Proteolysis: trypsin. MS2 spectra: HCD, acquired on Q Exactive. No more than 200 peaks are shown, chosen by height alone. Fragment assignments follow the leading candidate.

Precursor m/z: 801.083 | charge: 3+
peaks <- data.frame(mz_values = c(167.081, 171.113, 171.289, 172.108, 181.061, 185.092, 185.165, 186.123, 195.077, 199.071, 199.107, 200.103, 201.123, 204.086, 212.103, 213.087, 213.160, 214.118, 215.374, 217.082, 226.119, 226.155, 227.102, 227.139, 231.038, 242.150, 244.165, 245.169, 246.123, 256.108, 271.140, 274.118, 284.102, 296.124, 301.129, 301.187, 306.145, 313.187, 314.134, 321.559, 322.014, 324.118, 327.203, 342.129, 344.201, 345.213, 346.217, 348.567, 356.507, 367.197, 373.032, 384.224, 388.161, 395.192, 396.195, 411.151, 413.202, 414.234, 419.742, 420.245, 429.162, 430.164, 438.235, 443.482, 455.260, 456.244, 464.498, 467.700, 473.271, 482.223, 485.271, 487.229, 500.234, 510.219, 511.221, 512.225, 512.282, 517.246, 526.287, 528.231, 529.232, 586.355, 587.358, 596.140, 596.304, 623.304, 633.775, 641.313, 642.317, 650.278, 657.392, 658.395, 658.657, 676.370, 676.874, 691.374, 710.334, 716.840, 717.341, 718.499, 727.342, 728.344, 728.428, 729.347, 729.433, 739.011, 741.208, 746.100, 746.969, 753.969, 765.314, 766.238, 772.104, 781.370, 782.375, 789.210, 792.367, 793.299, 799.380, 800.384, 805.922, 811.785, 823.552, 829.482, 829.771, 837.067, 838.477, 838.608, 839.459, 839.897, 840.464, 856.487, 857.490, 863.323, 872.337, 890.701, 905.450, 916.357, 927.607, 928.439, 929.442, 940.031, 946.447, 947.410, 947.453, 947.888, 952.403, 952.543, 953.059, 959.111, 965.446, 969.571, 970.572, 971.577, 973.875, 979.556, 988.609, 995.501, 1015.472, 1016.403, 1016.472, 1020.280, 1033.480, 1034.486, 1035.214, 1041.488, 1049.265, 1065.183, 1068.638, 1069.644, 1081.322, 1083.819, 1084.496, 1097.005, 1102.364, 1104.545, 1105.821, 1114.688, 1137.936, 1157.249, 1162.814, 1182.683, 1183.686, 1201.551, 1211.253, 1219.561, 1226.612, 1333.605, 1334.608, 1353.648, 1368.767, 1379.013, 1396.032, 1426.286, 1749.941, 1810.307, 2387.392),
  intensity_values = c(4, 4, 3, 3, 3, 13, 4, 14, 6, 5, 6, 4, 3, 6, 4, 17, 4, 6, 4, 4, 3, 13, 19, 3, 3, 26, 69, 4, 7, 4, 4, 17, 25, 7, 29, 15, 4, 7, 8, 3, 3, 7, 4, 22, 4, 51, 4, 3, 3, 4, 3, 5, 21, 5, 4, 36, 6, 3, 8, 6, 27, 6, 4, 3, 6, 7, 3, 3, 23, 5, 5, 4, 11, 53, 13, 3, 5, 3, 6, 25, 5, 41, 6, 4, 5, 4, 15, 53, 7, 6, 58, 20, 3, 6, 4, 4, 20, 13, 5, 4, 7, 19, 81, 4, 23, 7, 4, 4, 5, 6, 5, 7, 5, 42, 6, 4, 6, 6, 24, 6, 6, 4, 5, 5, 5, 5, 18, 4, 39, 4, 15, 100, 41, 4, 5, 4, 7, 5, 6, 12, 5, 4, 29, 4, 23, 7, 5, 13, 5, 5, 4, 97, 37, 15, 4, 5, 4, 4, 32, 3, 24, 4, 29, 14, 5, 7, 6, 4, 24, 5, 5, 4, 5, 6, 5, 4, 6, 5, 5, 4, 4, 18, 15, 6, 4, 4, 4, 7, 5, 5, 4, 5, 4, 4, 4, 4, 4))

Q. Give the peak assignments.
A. 244.17 [y2 +PK], 345.21 [y3 +T], 473.27 [y4 +Q], 586.36 [y5 +L], 657.39 [y6 +A], 728.43 [y7 +A], 856.49 [y8 +Q], 969.57 [y9 +L], 1068.64 [y10 +V], 1182.68 [y11 +N], 1368.77 [y12 +W], 213.09 [b2 +DP], 342.13 [b3 +E], 429.16 [b4 +S], 528.23 [b5 +V], 641.31 [b6 +L], 728.34 [b7 +S], 799.38 [b8 +A], 946.45 [b9 +F], 1033.48 [b10 +S], 1219.56 [b11 +W], 1333.61 [b12 +N], 226.16 [y2-H2O], 227.14 [y2-NH3], 327.20 [y3-H2O], 455.26 [y4-H2O], 456.24 [y4-NH3], 838.48 [y8-H2O], 839.46 [y8-NH3], 419.74 [y8-H2O^2], 952.54 [y9-NH3], 676.37 [y12-NH3^2], 195.08 [b2-H2O], 324.12 [b3-H2O], 411.15 [b4-H2O], 510.22 [b5-H2O], 623.30 [b6-H2O], 710.33 [b7-H2O], 781.37 [b8-H2O], 928.44 [b9-H2O], 1015.47 [b10-H2O], 1201.55 [b11-H2O], 185.09 [a2], 314.13 [a3], 500.23 [a5], 171.11 [TP-CO internal], 172.11 [QA-CO internal], 185.17 [VL-CO internal], 186.12 [NV-CO internal], 199.07 [ES-H2O internal], 199.11 [TP internal], 200.10 [QA internal], 201.12 [LS internal], 213.16 [VL internal], 214.12 [NV internal], 217.08 [ES internal], 227.10 [PE internal], 242.15 [LQ internal], 246.12 [SW-CO internal], 256.11 [SW-H2O internal], 271.14 [QAA internal], 274.12 [SW internal], 301.13 [WN internal], 306.15 [SAF internal], 313.19 [LQA internal], 384.22 [LQAA internal], 388.16 [SWN internal], 413.20 [PESV internal], 414.23 [ALQT internal], 487.23 [SWNV internal], 526.29 [PESVL internal], 245.17 [y2 13C], 346.22 [y3 13C], 420.25 [y8-H2O^2 13C], 430.16 [b4 13C], 511.22 [b5-H2O 13C], 512.23 [b5-H2O 13C2], 529.23 [b5 13C], 587.36 [y5 13C], 642.32 [b6 13C], 658.40 [y6 13C], 676.87 [y12-NH3^2 13C], 729.35 [b7 13C], 729.43 [y7 13C], 782.38 [b8-H2O 13C], 800.38 [b8 13C], 840.46 [y8-NH3 13C], 857.49 [y8 13C], 929.44 [b9-H2O 13C], 947.45 [b9 13C], 970.57 [y9 13C], 971.58 [y9 13C2], 1016.47 [b10-H2O 13C], 1034.49 [b10 13C], 1069.64 [y10 13C], 1183.69 [y11 13C], 1334.61 [b12 13C]

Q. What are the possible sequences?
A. DPESVLSAFSWNVLQAALQTPK - 99%

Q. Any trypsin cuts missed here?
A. No missed cleavages.

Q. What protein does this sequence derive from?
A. Sucrose-binding protein (SBP, Q04672), residues 246 to 267; number of other genes with the same peptide: 4.

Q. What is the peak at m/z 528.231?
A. At m/z 528.231: b5, corresponding to the first 5 residues (DPESV), charge 1+.